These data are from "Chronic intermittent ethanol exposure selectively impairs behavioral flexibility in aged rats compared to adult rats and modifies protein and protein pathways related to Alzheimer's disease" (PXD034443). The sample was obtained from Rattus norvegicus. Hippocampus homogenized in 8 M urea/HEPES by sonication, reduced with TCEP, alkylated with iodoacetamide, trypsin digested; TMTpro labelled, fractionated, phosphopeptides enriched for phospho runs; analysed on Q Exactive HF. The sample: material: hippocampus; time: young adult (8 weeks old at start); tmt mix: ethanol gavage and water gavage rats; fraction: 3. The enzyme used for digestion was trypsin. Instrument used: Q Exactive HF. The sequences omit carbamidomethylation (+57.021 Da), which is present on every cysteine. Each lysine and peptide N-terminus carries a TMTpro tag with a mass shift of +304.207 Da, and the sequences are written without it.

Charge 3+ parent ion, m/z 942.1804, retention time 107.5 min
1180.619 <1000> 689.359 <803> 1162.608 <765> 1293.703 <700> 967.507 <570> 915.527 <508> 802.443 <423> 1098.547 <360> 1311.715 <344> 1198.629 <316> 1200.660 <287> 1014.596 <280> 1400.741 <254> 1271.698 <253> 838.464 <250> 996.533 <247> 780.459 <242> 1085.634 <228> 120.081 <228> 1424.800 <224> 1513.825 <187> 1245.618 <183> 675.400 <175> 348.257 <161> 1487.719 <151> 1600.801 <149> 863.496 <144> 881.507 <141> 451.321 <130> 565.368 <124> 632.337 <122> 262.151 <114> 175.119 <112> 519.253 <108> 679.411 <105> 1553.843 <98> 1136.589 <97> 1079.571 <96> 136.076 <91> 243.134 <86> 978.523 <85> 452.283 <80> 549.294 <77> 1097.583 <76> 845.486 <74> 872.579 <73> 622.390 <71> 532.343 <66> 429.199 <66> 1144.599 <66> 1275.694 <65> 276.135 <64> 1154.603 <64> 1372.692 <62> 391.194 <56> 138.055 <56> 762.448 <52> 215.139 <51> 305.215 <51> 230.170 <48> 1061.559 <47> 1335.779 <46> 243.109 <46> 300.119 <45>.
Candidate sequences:
* FLGGTTDTTILEADAVLLGLQESR | confident
Chemical formula: C118[13C]7H207N29[15N]2O42 | Error: +0.1 ppm | Cleavages seen: 23 of 23 | Observed mass: 2823.519 Da
Ion assignments: 120.081 [F immonium]; 175.119 [y1]; 215.139 [TI internal]; 243.134 [LE internal]; 262.151 [y2]; 305.215 [cleaved tag]; 391.194 [y3]; 429.199 [LEAD internal]; 452.283 [b1]; 519.253 [y4]; 565.368 [b2]; 622.390 [b3]; 632.337 [y5]; 679.411 [b4]; 689.359 [y6]; 762.448 [b5-H2O]; 780.459 [b5]; 802.443 [y7]; 863.496 [b6-H2O]; 881.507 [b6]; 915.527 [y8]; 978.523 [b7-H2O]; 996.533 [b7]; 1014.596 [y9]; 1079.571 [b8-H2O]; 1085.634 [y10]; 1097.583 [b8]; 1180.619 [b9-H2O]; 1198.629 [b9]; 1200.660 [y11]; 1271.698 [y12]; 1293.703 [b10-H2O]; 1311.715 [b10]; 1400.741 [y13]; 1424.800 [b11]; 1513.825 [y14]; 1553.843 [b12]